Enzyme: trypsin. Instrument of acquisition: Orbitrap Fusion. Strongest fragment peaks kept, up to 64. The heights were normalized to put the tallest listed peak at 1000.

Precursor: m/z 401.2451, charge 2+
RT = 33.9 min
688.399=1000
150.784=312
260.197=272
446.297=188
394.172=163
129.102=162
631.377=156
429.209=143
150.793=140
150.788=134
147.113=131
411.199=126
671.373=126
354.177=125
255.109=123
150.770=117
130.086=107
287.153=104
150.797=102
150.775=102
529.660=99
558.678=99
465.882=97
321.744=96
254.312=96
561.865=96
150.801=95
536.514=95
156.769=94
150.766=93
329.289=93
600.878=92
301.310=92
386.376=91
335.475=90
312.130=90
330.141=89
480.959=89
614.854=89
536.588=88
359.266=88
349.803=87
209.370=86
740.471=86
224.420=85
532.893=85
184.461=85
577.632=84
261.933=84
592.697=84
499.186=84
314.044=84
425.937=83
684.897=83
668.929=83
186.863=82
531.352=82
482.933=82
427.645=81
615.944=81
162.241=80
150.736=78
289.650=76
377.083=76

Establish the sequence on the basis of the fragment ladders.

Precursor at m/z 401.2451 and 2+, hence neutral mass 800.476 Da.

y series (read from the C-terminus; start 19.018, water plus a proton):
y1 147.113: +128.095 = K
y2 260.197: +113.084 = L/I
y3 359.266: +99.069 = V
y4 446.297: +87.031 = S
y6 631.377: +185.080 = a gap, perhaps A + N, or G + Q
y7 688.399: +57.022 = G
What remains between the final y ion and the whole peptide (MH+)? 113.08 = L/I

Putting the steps together: LG(185.080 Da)SVLK. This is not a full sequence. L is written for L/I.

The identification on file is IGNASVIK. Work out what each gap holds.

185.080 = NA (calculated 185.080)
Peptide mass: 800.476 Da (calculated).

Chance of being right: 99%
Assigned peaks:
129.102 y1-H2O+
130.086 y1-NH3+
147.113 y1+
260.197 y2+
330.141 int. GNAS
359.266 y3+
446.297 y4+
631.377 y6+
671.373 y7-NH3+
688.399 y7+